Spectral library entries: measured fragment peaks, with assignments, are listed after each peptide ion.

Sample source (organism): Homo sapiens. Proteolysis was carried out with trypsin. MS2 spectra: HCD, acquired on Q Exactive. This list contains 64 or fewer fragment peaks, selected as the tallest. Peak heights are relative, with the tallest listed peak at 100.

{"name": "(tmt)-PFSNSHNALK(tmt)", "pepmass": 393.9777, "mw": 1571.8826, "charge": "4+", "mz": [120.081,149.023,158.092,162.103,173.150,175.119,188.160,197.103,217.134,230.170,241.158,247.177,247.197,248.181,252.108,273.176,289.208,291.159,293.185,301.208,313.244,314.174,314.856,328.172,331.210,338.505,338.684,345.197,347.177,365.239,372.244,376.276,379.197,385.193,387.708,421.229,427.230,427.732,436.235,441.228,450.232,458.727,460.252,467.769,470.280,471.735,473.329,484.742,489.360,493.257,494.246,507.253,518.277,527.236,528.279,560.396,584.326,637.348,657.415,665.344,674.439,682.372,734.404,762.396], "intensity": [4,5,5,12,3,9,2,4,9,41,9,4,5,100,3,11,6,6,5,2,2,9,4,5,6,7,3,2,2,9,10,92,6,3,26,3,4,8,38,4,14,8,6,5,2,5,6,3,41,2,4,9,5,2,3,15,6,5,5,9,7,6,3,5], "assignment": ["F immonium","","","","","","","","","cleaved tag","","","","","","","","","","","","","","","","","","","","","","y1","","","","","","","","b6-H2O(2+)","b6(2+)","","","","","","","","y2","","","b7(2+)","","","","y3","","","y4-NH3","","y4","","a5","b5"]}
Assignment confidence: almost certain

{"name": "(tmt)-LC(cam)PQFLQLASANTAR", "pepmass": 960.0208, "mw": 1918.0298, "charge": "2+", "mz": [120.081,138.055,158.092,173.149,175.119,176.160,186.153,188.159,216.097,226.118,230.170,242.150,246.156,248.180,315.259,343.254,364.700,373.187,376.275,386.149,389.218,412.275,438.235,444.220,459.294,475.290,486.271,494.778,503.285,532.284,533.218,614.330,615.347,619.317,646.303,690.353,700.401,728.396,803.436,847.473,875.465,914.466,931.498,951.510,988.547,1044.577,1116.605,1191.644,1229.688,1300.728,1302.688,1319.694,1387.763,1398.751,1399.740,1416.756,1558.768,1576.790,1689.872,1744.899,1747.883,1760.911,1761.908,1764.919], "intensity": [6,8,6,5,22,5,6,7,6,12,100,7,4,11,40,64,5,9,5,8,5,10,8,8,6,37,6,6,61,5,3,5,5,8,5,13,7,21,17,11,25,5,14,6,16,19,17,16,7,7,6,8,4,5,7,75,4,33,16,5,5,13,38,28], "assignment": ["F immonium","","y1-NH3","","y1","","","","int NT","int PQ","cleaved tag","int LQ","y2","","a1","b1","","int PQF","","int C(cam)PQ","int QFL","","","y4-NH3","","a2","int PQFL","","b2","y5","int C(cam)PQF","int PQFLQ","","y6","","y7","a4","b4","y8","a5","b5","y9-NH3","y9","precursor-NH3(2+)","b6","y10","b7","y11","b8","b9","y12-NH3","y12","b10","y13-H2O","y13-NH3","y13","y14-H2O","y14","","","","","",""]}
Assignment confidence: almost certain